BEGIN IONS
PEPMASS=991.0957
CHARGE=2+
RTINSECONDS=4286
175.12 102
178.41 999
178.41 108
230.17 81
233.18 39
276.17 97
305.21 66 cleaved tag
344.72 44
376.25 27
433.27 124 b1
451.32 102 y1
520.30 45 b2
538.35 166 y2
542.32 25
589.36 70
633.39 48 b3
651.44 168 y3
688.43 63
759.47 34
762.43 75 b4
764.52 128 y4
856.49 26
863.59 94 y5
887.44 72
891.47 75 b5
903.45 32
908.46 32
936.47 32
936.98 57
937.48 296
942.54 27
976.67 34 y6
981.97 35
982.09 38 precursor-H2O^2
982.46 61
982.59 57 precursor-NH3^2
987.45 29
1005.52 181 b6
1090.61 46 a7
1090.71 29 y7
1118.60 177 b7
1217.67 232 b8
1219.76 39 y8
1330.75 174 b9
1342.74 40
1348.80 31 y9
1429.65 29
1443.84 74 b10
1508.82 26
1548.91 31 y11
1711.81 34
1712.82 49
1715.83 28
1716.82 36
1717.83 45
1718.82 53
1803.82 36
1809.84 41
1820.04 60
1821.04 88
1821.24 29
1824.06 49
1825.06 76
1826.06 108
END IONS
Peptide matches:
#1 (tmtpro)-QSLEENIVILSK(tmtpro) | 99%
Chemical formula: C76[13C]14H155N17[15N]4O27; Precursor error: +0.8 ppm; Matched intensity: 41%; Backbone bonds with an ion: 11 of 11; From protein: Hyaluronan mediated motility receptor (HMMR, O75330); Measured neutral mass: 1980.177 Da; Order taken from the database: none

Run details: Source species: Homo sapiens. Conditions of this sample: strain: HCT116; material: cell lysate; extract: soluble fraction after 48-58 °C heat gradient; multiplexed treatments: water control, O-acetyl-ADP-ribose, ADP-ribose, nicotinamide, NAD, AMP (1 mM each). Digestion was done with trypsin. For these measurements the instrument was Orbitrap Fusion Lumos and fragmentation was done by HCD.